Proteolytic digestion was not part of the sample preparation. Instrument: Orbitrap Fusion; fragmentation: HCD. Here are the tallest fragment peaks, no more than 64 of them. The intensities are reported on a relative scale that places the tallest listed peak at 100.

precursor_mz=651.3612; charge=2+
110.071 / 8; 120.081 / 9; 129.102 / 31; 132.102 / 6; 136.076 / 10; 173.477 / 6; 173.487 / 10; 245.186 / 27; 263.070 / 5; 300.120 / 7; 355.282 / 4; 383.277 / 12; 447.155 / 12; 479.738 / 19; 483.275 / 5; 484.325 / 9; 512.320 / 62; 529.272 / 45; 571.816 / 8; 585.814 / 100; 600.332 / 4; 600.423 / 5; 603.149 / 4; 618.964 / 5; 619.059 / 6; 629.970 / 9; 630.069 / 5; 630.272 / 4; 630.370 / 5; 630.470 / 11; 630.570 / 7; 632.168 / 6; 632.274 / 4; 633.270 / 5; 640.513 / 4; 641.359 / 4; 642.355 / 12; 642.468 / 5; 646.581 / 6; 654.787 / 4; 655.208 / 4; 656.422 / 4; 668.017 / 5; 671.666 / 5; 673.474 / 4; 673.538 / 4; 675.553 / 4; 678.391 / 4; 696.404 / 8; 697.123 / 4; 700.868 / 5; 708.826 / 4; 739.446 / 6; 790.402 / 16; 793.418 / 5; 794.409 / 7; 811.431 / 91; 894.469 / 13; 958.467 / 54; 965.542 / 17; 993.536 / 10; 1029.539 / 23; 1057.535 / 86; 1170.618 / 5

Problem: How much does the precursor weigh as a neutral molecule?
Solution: (m/z − 1.00728) × 2 = 1300.708 Da.

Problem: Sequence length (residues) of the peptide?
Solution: 11 amino acid residues.

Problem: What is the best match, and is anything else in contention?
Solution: RLLEPSDM[Oxidation]VLL
Estimated confidence: 0.99

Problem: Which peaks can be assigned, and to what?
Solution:
m/z 132.102: y1
m/z 245.186: y2
m/z 790.402: y7
m/z 383.277: b3
m/z 512.320: b4
m/z 696.404: b6
m/z 811.431: b7
m/z 958.467: b8
m/z 479.738: b8^2
m/z 1057.535: b9
m/z 529.272: b9^2
m/z 1170.618: b10
m/z 585.814: b10^2
m/z 678.391: b6-H2O
m/z 793.418: b7-H2O
m/z 794.409: b7-NH3
m/z 894.469: b8-CH4SO
m/z 993.536: b9-CH4SO
m/z 355.282: a3
m/z 484.325: a4
m/z 1029.539: a9
m/z 642.355: precursor-H2O^2
m/z 263.070: DM[Oxidation] internal
m/z 300.120: PSD internal
m/z 447.155: PSDM[Oxidation] internal